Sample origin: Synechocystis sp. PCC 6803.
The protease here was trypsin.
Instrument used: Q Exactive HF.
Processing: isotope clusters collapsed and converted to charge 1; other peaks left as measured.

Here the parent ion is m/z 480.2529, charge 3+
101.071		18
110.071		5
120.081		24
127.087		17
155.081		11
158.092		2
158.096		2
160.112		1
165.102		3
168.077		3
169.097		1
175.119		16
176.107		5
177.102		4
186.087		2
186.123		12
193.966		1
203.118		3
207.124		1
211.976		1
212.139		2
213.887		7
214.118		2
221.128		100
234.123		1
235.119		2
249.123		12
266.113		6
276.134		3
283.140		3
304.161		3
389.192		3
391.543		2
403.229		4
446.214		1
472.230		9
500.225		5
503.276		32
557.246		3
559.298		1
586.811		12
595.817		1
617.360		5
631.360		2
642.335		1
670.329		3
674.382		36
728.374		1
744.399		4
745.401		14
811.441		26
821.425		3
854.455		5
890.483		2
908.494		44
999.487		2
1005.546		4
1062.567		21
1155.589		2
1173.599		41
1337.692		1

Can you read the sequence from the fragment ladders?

A neutral mass of 1437.737 Da follows from the precursor at m/z 480.2529 with charge 3+.

In the y series, reading runs from the C-terminus and begins at water plus a proton (19.018):
y1 175.119: +156.101 = R
y2 304.161: +129.042 = E
y3 403.229: +99.068 = V
y5 617.360: +214.131 = a gap that fits L/I + T (order open)
y6 674.382: +57.022 = G
y7 811.441: +137.059 = H
y8 908.494: +97.053 = P
y9 1005.546: +97.052 = P
y10 1062.567: +57.021 = G
y12 1337.692: +275.125 = a gap that fits F + Q, or K + M(+15.99) (order open)
From the last y ion up to MH+: 101.05 = T

Partial sequence: T<gap 275.125>GPPHG<gap 214.131>VER.

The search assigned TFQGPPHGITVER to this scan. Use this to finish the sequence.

FQ weighs 275.127, for the gap of 275.125.
IT weighs 214.132, for the gap of 214.131.
Calculated mass 1437.736 Da; observed 1437.737 Da.

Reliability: firm, 99%
Interpreted peaks:
| m/z | ion |
|---|---|
| 221.128 | a2 |
| 908.494 | y8 |
| 1173.599 | y11-NH3 |
| 674.382 | y6 |
| 503.276 | y9^2 |
| 811.441 | y7 |
| 120.081 | imm F |
| 1062.567 | y10 |
| 101.071 | imm Q |
| 127.087 | int GP-CO |
| 175.119 | y1 |
| 249.123 | b2 |
| 586.811 | y11-H2O^2 |
| 155.081 | int GP |
| 617.360 | y5 |
| 110.071 | imm H |
| 403.229 | y3 |
| 1005.546 | y9 |
| 276.134 | int FQ |
| 304.161 | y2 |
| 389.192 | int GPPH |
| 283.140 | int QGP |
| 186.087 | int QG |
| 890.483 | y8-H2O |
| 235.119 | int PH |
| 158.092 | y1-NH3 |
| 207.124 | int PH-CO |
| 1337.692 | y12 |
| 595.817 | y11^2 |
| 559.298 | b11-H2O^2 |